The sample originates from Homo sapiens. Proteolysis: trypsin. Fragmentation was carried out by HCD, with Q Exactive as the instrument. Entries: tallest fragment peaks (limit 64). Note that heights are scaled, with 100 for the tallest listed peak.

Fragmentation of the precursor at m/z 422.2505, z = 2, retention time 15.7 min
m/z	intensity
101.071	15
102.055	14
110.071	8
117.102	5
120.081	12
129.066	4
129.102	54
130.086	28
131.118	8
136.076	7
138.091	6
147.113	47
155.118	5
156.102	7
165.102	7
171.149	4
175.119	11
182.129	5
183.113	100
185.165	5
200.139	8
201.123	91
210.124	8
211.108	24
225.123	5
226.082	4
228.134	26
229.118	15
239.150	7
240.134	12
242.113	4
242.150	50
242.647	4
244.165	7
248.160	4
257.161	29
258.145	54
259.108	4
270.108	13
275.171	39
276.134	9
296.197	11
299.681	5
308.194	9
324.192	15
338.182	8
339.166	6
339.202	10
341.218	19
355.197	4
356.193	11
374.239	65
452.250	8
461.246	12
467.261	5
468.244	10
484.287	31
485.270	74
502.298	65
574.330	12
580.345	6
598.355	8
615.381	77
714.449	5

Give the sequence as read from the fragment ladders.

The 2+ precursor ion, m/z 422.2505, has neutral mass 842.486 Da.

y ladder, starting at 19.018 for water plus a proton, read from the C-terminus:
y1 147.113: +128.095 = K
y2 275.171: +128.058 = Q
y3 374.239: +99.068 = V
y4 502.298: +128.059 = Q
y5 615.381: +113.083 = L/I
y6 714.449: +99.068 = V
Subtracting the last y ion from MH+: 129.04 = E

EVIQVQK matches; calculated mass 842.486 Da. The masses do not tell L from I, so that choice is not read from the ladders.

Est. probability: 99%
Interpreted peaks: imm. Q = 101.071, a1 = 102.055, y1-H2O = 129.102, y1-NH3 = 130.086, y1 = 147.113, int QV-CO = 200.139, a2 = 201.123, b2-H2O = 211.108, int QV = 228.134, b2 = 229.118, int IQ = 242.150, y2-H2O = 257.161, y2-NH3 = 258.145, y2 = 275.171, y5-NH3 2+ = 299.681, y5 2+ = 308.194, b3-H2O = 324.192, int VIQ = 341.218, int QVQ = 356.193, y3 = 374.239, b4-H2O = 452.250, y4-H2O = 484.287, y4-NH3 = 485.270, y4 = 502.298, y5-NH3 = 598.355, y5 = 615.381, y6 = 714.449